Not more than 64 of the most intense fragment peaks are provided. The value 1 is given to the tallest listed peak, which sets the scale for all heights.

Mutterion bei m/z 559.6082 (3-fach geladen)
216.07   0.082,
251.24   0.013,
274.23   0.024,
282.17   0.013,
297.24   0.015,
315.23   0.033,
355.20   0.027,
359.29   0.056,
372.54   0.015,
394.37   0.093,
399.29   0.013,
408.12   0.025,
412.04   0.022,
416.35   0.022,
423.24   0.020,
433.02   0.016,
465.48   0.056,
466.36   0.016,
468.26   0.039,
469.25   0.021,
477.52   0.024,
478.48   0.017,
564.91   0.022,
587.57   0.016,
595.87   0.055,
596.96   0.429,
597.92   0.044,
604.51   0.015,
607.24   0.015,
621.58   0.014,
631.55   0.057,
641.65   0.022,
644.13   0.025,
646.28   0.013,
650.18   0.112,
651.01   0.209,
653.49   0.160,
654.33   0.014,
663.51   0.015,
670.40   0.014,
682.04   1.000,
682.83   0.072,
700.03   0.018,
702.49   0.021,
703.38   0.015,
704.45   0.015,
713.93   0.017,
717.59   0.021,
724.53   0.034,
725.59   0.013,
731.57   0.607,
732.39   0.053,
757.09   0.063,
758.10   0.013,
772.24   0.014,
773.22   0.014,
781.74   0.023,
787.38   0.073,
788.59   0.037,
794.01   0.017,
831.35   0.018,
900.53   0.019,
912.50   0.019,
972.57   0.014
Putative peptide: TNVGLFDVSHM[Oxidation]GEVR, 0.99
Molecular formula: C71H113N21O24S
Calculated mass: 1675.7988 Da
Intensity explained: 59%
Cleavages seen: 6 of 14
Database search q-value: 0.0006
Source protein: Aminomethyltransferase (gcvT, Q6MQ03)
Location: 41-55
Measured neutral mass: 1675.803 Da
Residues whose order the peaks leave open: T1-N2, F6-V8, S9-E13, V14-R15
Peak annotations:
216.07   0.082 "b2+",
251.24   0.013 "none",
274.23   0.024 "y2+",
282.17   0.013 "none",
297.24   0.015 "none",
315.23   0.033 "b3+",
355.20   0.027 "b4-NH3+",
359.29   0.056 "none",
372.54   0.015 "none",
394.37   0.093 "none",
399.29   0.013 "none",
408.12   0.025 "none",
412.04   0.022 "none",
416.35   0.022 "y7++",
423.24   0.020 "none",
433.02   0.016 "none",
465.48   0.056 "none",
466.36   0.016 "none",
468.26   0.039 "b5-NH3+",
469.25   0.021 "none",
477.52   0.024 "none",
478.48   0.017 "none",
564.91   0.022 "none",
587.57   0.016 "none",
595.87   0.055 "none",
596.96   0.429 "y10++",
597.92   0.044 "none",
604.51   0.015 "none",
607.24   0.015 "none",
621.58   0.014 "none",
631.55   0.057 "none",
641.65   0.022 "none",
644.13   0.025 "none",
646.28   0.013 "none",
650.18   0.112 "none",
651.01   0.209 "none",
653.49   0.160 "y11++",
654.33   0.014 "none",
663.51   0.015 "none",
670.40   0.014 "none",
682.04   1.000 "y12++",
682.83   0.072 "none",
700.03   0.018 "none",
702.49   0.021 "b13++",
703.38   0.015 "none",
704.45   0.015 "none",
713.93   0.017 "none",
717.59   0.021 "none",
724.53   0.034 "none",
725.59   0.013 "none",
731.57   0.607 "y13++",
732.39   0.053 "none",
757.09   0.063 "none",
758.10   0.013 "none",
772.24   0.014 "none",
773.22   0.014 "none",
781.74   0.023 "none",
787.38   0.073 "none",
788.59   0.037 "none",
794.01   0.017 "none",
831.35   0.018 "none",
900.53   0.019 "none",
912.50   0.019 "none",
972.57   0.014 "none"

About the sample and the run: Experimental condition: organism: Bdellovibrio bacteriovorus; material: cells; extract: sucrose gradient top fraction (soluble cytosolic proteins); method: LTQ Orbitrap Velos, CID, 120 min stepped gradient. Protein digestion was performed with trypsin. Fragmentation mode: CID. Fragments were measured at unit resolution, so match them within 0.5 m/z.